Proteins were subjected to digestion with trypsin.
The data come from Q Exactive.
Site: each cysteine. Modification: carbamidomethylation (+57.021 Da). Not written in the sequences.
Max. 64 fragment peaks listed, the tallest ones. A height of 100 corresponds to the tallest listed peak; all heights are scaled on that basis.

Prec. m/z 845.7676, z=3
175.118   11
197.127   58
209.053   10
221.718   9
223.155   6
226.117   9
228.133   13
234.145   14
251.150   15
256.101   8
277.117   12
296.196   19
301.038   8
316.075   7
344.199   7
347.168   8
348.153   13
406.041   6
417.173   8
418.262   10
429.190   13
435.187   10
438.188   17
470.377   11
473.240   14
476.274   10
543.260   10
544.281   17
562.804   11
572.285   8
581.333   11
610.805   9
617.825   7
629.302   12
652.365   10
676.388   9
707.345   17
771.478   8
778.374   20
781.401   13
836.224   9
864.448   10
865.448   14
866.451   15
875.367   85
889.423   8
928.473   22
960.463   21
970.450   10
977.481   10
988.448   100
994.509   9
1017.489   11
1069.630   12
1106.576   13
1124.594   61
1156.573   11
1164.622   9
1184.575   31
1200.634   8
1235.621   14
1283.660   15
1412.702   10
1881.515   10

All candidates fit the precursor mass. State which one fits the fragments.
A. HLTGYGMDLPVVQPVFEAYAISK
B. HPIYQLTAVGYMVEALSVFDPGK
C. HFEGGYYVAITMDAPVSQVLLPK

HLTGYGMDLPVVQPVFEAYAISK, option A.

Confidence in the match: confident
Ion assignments: 234.145 y2, 418.262 y4, 581.333 y5, 652.365 y6, 781.401 y7, 928.473 y8, 1124.594 y10, 562.804 y10++, 251.150 b2, 572.285 b5, 629.302 b6, 875.367 b8, 438.188 b8++, 988.448 b9, 543.260 b10++, 1184.575 b11, 1283.660 b12, 1106.576 y10-H2O, 1235.621 y11-NH3, 617.825 y11-H2O++, 429.190 b8-H2O++, 970.450 b9-H2O, 223.155 a2, 960.463 a9, 1156.573 a11, 197.127 int(PV), 226.117 int(QP), 228.133 int(VQ), 277.117 int(FE), 296.196 int(PVV), 344.199 int(PVF), 348.153 int(FEA), 435.187 int(EAYA), 473.240 int(PVFE)